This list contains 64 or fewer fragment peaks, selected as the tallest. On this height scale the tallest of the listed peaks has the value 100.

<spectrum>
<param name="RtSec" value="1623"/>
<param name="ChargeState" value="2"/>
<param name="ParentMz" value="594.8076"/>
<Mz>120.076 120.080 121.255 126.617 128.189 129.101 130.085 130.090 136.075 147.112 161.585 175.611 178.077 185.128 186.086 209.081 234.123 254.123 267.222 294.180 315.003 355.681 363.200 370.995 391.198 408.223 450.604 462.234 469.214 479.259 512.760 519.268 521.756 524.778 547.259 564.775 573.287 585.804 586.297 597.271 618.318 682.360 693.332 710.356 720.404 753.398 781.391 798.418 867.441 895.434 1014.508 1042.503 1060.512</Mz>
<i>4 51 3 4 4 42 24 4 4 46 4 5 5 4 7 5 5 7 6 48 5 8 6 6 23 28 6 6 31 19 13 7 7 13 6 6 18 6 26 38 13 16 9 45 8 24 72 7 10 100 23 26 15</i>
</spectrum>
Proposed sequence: (+26.02)-NRGDQLANFK
Chance of being right: 70%
Explained peaks: 147.112 = y1, 294.180 = y2, 408.223 = y3, 479.259 = y4, 720.404 = y6, 524.778 = y9 2+, 469.214 = b4, 597.271 = b5, 710.356 = b6, 355.681 = b6 2+, 781.391 = b7, 391.198 = b7 2+, 895.434 = b8, 1042.503 = b9, 521.756 = b9 2+, 129.101 = y1-H2O, 130.085 = y1-NH3, 462.234 = y4-NH3, 693.332 = b6-NH3, 682.360 = a6, 753.398 = a7, 867.441 = a8, 1014.508 = a9, 585.804 = precursor-H2O 2+, 586.297 = precursor-NH3 2+, 185.128 = int LA, 186.086 = int AN, 120.080 = Imm-F

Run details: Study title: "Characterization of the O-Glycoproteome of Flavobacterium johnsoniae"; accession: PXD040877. Source species: Flavobacterium johnsoniae UW101. The sample: strain: UW101; extract: SDS-PAGE gel bands, trypsin digest. Enzyme: trypsin. Recorded on Orbitrap Fusion Lumos.